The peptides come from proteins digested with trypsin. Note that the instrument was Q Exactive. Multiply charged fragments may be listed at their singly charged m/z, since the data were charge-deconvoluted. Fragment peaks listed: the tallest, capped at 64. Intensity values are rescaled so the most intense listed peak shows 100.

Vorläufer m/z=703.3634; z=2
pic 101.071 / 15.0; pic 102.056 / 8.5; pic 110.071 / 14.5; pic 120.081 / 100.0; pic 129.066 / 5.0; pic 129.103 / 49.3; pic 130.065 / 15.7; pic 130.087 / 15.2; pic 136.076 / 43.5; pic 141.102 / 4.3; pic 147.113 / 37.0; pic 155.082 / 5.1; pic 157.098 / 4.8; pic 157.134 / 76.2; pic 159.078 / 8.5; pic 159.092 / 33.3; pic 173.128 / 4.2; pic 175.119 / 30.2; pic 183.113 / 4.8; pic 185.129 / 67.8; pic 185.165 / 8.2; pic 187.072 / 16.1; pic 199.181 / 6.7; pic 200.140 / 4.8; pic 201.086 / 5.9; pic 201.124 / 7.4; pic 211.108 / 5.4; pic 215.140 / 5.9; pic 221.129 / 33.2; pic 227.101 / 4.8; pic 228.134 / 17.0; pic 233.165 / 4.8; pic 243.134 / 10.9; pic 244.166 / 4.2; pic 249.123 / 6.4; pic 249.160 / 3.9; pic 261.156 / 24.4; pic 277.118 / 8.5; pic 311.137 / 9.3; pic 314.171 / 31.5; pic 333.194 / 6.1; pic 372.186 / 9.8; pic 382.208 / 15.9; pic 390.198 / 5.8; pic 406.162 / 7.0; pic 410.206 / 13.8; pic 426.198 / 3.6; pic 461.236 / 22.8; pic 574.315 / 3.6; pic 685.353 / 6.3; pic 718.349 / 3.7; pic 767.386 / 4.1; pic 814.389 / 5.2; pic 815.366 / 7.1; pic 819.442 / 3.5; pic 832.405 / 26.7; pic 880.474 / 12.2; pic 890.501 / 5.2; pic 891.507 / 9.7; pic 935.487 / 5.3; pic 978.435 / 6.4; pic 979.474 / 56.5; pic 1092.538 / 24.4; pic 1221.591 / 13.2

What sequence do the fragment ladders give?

The precursor ion (m/z 703.3634, charge 2+) has a neutral mass of 1404.712 Da.

y ions read from the C-terminal end; the starting point is water plus a proton (19.018):
y1 147.113: +128.095 = K
y2 261.156: +114.043 = N
y3 390.198: +129.042 = E
y4 461.236: +71.038 = A
y? 979.474: +518.238 = a stretch of undetermined residues
y? 1092.538: +113.064 = L/I
y? 1221.591: +129.053 = E
From the end of the y ladder to the whole peptide (MH+): 184.13 = a gap that may be A + L/I (this step gives no order)

From the N-terminus, the b series, with one proton (1.007) as its origin:
b2 185.129: +184.122 = a gap that may be A + L/I (this step gives no order)
b3 314.171: +129.042 = E
b5 574.315: +260.144 = a gap that may be F + L/I (this step gives no order)
b7 832.405: +258.090 = a gap consistent with E + E

The complement of y 979.474 lies 147.06 from b 574.315: F
The complement of y 461.236 lies 113.09 from b 832.405: L/I

Together the steps give {184.122}ELF{258.090}LAENK, with each open stretch written as its mass. L stands for leucine or isoleucine, which have the same mass.

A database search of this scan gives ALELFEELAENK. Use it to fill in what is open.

184.122 Da is AL, whose residues add up to 184.121.
258.090 Da is EE, whose residues add up to 258.085.
Peptide mass: 1404.714 Da (calculated).

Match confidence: 99%
Labelled peaks:
imm. E	102.056
imm. F	120.081
y(1)-H2O	129.103
y(1)-NH3	130.087
y(1)	147.113
a(2)	157.134
b(2)	185.129
int(AE)	201.086
int(LE-CO)	215.140
int(LE)	243.134
int(FE-CO)	249.123
y(2)	261.156
int(FE)	277.118
b(3)	314.171
y(3)-H2O	372.186
y(3)	390.198
int(FEE)	406.162
y(4)	461.236
b(5)	574.315
b(6)-H2O	685.353
b(7)-H2O	814.389
y(7)-NH3	815.366
b(7)	832.405
y(8)	979.474
y(9)	1092.538
y(10)	1221.591